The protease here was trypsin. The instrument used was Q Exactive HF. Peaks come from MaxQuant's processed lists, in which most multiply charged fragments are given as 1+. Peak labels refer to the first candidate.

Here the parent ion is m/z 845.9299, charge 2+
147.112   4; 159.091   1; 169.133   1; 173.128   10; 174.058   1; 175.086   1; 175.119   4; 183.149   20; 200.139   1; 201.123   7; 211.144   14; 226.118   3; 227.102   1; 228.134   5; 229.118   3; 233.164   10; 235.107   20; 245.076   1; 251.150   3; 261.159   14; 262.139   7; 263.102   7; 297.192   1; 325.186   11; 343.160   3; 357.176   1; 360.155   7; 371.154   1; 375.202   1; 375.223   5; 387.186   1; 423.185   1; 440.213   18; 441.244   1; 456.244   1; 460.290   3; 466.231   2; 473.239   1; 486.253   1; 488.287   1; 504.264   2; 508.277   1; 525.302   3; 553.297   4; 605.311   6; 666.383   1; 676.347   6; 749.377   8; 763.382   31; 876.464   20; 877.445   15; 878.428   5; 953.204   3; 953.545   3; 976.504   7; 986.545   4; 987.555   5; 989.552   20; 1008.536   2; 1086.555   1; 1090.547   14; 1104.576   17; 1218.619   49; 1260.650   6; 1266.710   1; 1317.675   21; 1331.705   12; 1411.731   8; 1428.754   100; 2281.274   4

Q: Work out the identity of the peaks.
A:
y_13 1428.75
y_11 1218.62
y_7 763.38
int(PL-CO) 183.15
a_2 235.11
y_9 989.55
y_8 876.46
int(PLND) 440.21
y_10 1104.58
int(PL) 211.14
y_12 1331.71
int(PLN) 325.19
int(LS-CO) 173.13
int(LS) 201.12
b_2 263.10
y_2 262.14
b_3 360.16
y_6 676.35
y_5 605.31
y_3 375.22
int(LN) 228.13
int(PLNDL) 553.30
y_1 147.11
int(DL) 229.12
int(LND) 343.16
y_4 504.26
y_4-H2O 486.25
b_4 473.24
int(LNDL) 456.24
int(LN-CO) 200.14
int(PLNDLL) 666.38
b_10 1086.56

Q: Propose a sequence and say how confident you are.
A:
1) DFPLNDLLSATELDK, high, 99%

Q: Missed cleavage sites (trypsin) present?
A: None.

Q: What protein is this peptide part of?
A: Cytoplasmic dynein 1 heavy chain 1 (Dync1h1, Q9JHU4), residues 336 to 350.

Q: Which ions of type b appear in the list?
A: b2, b3, b4 and b10.

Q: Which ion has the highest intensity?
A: The peak at m/z 1428.754 belongs to y_13, i.e. the last 13 residues (PLNDLLSATELDK), charge 1+.